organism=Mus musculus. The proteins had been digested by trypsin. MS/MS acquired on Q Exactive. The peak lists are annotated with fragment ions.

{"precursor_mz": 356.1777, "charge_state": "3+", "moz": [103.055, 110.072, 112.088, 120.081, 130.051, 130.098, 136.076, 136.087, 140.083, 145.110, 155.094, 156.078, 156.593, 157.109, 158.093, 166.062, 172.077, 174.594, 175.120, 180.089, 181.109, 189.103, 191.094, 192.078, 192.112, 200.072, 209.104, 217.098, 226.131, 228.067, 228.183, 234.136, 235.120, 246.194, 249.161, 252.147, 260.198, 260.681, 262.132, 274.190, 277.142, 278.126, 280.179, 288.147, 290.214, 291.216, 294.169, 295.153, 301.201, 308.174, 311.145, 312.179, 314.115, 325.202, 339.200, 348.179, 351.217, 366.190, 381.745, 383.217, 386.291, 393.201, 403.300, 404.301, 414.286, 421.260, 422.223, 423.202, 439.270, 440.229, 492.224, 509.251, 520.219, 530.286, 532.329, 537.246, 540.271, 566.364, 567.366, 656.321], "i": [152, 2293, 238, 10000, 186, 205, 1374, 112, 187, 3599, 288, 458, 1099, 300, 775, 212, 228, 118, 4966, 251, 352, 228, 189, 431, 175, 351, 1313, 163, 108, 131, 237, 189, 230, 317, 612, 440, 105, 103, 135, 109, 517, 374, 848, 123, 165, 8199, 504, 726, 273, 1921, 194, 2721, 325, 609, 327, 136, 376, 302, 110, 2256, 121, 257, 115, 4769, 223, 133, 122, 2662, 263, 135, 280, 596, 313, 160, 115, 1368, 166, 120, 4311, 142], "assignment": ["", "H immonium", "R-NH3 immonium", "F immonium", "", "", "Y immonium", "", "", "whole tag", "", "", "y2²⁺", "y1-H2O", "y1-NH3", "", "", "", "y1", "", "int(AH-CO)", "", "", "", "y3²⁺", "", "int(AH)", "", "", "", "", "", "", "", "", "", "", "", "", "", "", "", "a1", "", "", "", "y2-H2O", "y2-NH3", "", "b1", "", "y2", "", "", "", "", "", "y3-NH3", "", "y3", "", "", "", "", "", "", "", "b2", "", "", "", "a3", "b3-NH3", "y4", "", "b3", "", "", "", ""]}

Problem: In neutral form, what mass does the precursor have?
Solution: Mass (neutral) 1065.511 Da, computed as (m/z − 1.00728) × 3.

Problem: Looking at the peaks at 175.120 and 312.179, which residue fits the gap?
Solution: The distance between the peaks is 137.059, which fits the residue mass of histidine (H), 137.059.

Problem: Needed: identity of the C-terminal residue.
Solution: Arginine [R].

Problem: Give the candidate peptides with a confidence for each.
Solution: [+144.1021]-YDNFAHR - confident

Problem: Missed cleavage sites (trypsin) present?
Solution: No missed sites.